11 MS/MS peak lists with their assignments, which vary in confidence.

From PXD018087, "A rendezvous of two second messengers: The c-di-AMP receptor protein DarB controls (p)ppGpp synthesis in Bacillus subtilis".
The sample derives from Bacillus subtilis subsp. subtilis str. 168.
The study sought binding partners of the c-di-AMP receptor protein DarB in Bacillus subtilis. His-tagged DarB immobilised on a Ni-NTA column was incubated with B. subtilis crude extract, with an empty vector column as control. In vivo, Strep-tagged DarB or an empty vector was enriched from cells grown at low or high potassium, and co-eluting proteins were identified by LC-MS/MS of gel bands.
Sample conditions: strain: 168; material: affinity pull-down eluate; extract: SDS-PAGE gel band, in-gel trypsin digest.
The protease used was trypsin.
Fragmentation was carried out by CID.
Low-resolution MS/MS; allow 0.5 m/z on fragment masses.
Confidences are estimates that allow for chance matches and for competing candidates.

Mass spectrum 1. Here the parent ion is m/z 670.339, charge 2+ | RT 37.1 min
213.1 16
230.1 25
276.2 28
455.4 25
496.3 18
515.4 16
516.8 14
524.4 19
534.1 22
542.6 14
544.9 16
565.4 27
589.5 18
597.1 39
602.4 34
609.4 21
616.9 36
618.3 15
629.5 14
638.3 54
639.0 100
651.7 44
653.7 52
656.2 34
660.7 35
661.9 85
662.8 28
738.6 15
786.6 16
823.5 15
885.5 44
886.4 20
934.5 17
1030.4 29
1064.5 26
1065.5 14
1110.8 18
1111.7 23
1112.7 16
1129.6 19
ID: FKDYIAM[Oxidation]PKPN, confident, 99%
Chemical formula: C62H94N14O17S; Theoretical neutral mass: 1338.6642 Da; Bond coverage: 6 of 10; Organism: Bacillus subtilis; Neutral mass: 1338.663 Da; Cleavage: one end was not made by the enzyme
Assigned peaks:
ion	m/z
b7	885.5
y10++	597.1
y5	602.4
b2	276.2
y9	1064.5
y2	230.1
y4	455.4
b7 13C	886.4
b9	1110.8
y7	786.6
y2-NH3	213.1
b6	738.6
y9 13C	1065.5

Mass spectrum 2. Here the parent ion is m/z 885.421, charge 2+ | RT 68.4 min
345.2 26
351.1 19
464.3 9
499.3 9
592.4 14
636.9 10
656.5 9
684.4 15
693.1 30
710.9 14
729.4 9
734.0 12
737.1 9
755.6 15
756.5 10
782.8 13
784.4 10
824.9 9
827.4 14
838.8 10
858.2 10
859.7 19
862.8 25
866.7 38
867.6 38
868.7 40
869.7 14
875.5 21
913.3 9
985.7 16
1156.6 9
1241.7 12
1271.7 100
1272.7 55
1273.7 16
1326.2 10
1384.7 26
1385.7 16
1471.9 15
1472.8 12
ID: GQISIN[Deamidated]GNETYFSNPK, likely, 65%; or anything else, unlikely, 35%
Neutral mass: 1768.827 Da
Assigned peaks:
ion	m/z
y11	1271.7
y11 13C	1272.7
y12++	693.1
y12	1384.7
y12 13C	1385.7
y8	985.7
y13	1471.9
y6	755.6
y5	592.4
y13 13C	1472.8
y10	1156.6

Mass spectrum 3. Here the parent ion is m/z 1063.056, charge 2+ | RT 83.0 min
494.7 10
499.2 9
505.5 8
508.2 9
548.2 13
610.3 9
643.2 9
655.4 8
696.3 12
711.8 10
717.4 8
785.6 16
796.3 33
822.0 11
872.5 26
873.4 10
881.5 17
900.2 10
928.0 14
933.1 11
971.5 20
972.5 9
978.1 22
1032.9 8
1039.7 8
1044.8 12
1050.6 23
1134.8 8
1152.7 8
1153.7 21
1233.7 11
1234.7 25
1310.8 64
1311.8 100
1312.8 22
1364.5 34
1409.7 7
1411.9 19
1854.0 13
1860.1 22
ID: VAVDNQSVPEIVYVSTSSTK selected as M+2, probable, 90%
Chemical formula: C92H151N23O34; Theoretical neutral mass: 2122.0794 Da; Bond coverage: 7 of 19; Organism: Bacillus subtilis; Neutral mass: 2124.097 Da (M+2 peak)
Assigned peaks:
ion	m/z
y12	1310.8
b8-NH3	796.3
y8	872.5
b12-NH3	1234.7
y9	971.5
a8	785.6
y17	1854.0
b7-H2O	696.3
b12-H2O	1233.7
y8 13C	873.4
b5	499.2
y9 13C	972.5
y6 or b6-NH3	610.3
b11	1152.7
b11-H2O	1134.8
b10	1039.7
y13	1409.7

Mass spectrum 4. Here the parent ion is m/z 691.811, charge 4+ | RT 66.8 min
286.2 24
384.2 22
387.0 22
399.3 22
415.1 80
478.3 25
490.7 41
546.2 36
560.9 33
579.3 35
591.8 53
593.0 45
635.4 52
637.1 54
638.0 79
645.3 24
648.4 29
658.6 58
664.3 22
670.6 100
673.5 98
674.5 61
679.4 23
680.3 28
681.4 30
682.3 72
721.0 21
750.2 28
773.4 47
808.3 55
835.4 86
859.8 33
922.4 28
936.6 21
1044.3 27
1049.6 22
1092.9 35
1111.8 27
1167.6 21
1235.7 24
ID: not identified
Neutral mass: 2763.215 Da

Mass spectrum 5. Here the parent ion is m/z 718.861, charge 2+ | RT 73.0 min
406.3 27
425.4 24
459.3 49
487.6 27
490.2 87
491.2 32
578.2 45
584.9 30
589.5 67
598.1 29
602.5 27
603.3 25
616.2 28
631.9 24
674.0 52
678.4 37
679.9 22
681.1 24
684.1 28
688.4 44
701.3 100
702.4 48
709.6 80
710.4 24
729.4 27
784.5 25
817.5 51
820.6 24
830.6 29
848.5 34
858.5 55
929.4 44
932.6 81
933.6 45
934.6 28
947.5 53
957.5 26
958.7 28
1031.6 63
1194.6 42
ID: ELYVDEVVN[Deamidated]EVK, probable, 95%
Chemical formula: C64H101N13O24; Theoretical neutral mass: 1435.7082 Da; Bond coverage: 7 of 11; Organism: Bacillus subtilis; Neutral mass: 1435.707 Da
Assigned peaks:
ion	m/z
y4	490.2
y8	932.6
parent-H2O++	709.6
y5	589.5
y9	1031.6
b8	947.5
y7	817.5
y8 13C	933.6
y6	688.4
y10	1194.6
b7	848.5
y4 13C	491.2
y10++	598.1
b5-H2O	602.5
b3	406.3

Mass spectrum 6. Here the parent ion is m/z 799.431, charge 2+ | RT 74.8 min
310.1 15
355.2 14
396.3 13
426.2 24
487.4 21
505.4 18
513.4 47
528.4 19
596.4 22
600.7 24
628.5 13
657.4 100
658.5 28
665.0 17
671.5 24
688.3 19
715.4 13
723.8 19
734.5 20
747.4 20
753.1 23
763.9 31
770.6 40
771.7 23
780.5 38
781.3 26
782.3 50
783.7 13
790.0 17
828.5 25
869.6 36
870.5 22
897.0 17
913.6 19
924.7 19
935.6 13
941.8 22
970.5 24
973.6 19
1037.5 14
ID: LSGQDDIVIGSPIAGR, probable, 90%
Chemical formula: C68H116N20O24; Theoretical neutral mass: 1596.8471 Da; Bond coverage: 4 of 15; Organism: Bacillus subtilis; Neutral mass: 1596.847 Da
Assigned peaks:
ion	m/z
y7	657.4
y5	513.4
y8	770.6
y9	869.6
y7 13C	658.5
b8	828.5
a10	970.5
y8 13C	771.7
y9 13C	870.5
a9	913.6

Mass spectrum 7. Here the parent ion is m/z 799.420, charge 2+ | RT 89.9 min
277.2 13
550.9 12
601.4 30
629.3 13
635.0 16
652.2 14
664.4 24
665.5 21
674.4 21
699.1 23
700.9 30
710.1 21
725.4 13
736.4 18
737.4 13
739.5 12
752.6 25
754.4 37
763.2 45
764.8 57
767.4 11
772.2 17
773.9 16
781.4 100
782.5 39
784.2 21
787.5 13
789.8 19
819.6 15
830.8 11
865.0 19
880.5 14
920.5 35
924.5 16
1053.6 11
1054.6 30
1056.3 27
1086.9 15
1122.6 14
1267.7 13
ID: SNETLEIFAPLAHR, likely, 80%; or anything else, unlikely, 20%
Neutral mass: 1596.825 Da
Assigned peaks:
ion	m/z
y6	664.4
y12++	699.1
b6	674.4
y8	924.5
y11	1267.7
b7	787.5
y9	1053.6

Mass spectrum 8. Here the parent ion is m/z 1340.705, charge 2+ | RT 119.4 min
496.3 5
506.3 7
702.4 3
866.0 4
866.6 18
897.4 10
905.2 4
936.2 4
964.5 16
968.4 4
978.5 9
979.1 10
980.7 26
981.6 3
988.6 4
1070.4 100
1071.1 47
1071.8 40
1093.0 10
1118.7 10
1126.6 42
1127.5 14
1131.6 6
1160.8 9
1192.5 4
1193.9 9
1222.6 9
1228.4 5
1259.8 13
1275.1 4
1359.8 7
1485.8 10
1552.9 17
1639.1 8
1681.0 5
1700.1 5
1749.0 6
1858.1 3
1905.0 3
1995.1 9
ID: ELVSIPSPTGNTYEVIN[Deamidated]YIESLLK, likely, 70%; or anything else, unlikely, 30%
Neutral mass: 2679.395 Da
Assigned peaks:
ion	m/z
y19++	1070.4
y20++	1126.6
y8	980.7
b10-NH3	964.5
y17++	978.5
b13	1359.8
y10	1192.5
y6	702.4
y16	1858.1

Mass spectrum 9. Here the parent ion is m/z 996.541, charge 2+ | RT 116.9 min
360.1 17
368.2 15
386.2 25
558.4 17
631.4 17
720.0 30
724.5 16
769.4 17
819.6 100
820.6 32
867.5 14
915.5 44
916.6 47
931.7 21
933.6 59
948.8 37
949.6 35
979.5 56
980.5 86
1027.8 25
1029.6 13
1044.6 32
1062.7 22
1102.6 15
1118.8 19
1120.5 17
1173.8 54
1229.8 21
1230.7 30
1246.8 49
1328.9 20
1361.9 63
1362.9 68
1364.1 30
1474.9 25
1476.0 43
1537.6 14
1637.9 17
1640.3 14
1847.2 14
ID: IGALYLDQGLEPVESFLK, probable, 90%
Chemical formula: C93H146N20O28; Theoretical neutral mass: 1991.0615 Da; Bond coverage: 7 of 17; Organism: Bacillus subtilis; Neutral mass: 1991.067 Da; Cleavage: one end was not made by the enzyme
Assigned peaks:
ion	m/z
y7	819.6
y12	1361.9
b11	1173.8
y11	1246.8
y8	948.8
y7 13C	820.6
b10	1044.6
y13	1474.9
b10-NH3	1027.8
y11-NH3	1229.8
y10	1118.8
b6	631.4
y14	1637.9

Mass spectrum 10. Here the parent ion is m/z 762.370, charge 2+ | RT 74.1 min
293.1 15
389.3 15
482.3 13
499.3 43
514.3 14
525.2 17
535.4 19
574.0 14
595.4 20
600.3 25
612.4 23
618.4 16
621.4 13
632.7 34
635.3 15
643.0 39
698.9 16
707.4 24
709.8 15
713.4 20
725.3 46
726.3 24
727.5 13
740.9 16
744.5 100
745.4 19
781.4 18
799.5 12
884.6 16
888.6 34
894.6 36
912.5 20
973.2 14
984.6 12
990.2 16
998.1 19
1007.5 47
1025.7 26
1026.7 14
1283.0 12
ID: EIYETYIINTQH, likely, 80%; or anything else, unlikely, 20%
Neutral mass: 1522.725 Da
Assigned peaks:
ion	m/z
y6	725.3
y4	499.3
b7-H2O	894.6
y7	888.6
b8	1025.7
y6-H2O	707.4
y6 13C	726.3
y5	612.4
b7	912.5
y5-NH3	595.4
b4	535.4
b6-H2O	781.4
a7	884.6
b5-H2O	618.4
b8 13C	1026.7
y4-NH3	482.3
b6	799.5

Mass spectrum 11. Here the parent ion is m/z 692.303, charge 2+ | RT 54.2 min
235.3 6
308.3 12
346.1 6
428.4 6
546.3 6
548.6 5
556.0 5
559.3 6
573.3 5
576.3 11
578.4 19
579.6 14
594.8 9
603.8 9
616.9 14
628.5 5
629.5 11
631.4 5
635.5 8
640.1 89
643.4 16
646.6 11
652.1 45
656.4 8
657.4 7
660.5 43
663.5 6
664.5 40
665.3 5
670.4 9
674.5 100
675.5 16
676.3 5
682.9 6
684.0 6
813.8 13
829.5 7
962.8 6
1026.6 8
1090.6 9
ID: NDGAFSHVM[Oxidation]DFK, unlikely, 35%; or anything else, likely, 65%
Neutral mass: 1382.591 Da
Assigned peaks:
ion	m/z
b10	1090.6
y11++	635.5
y8	1026.6
y4	556.0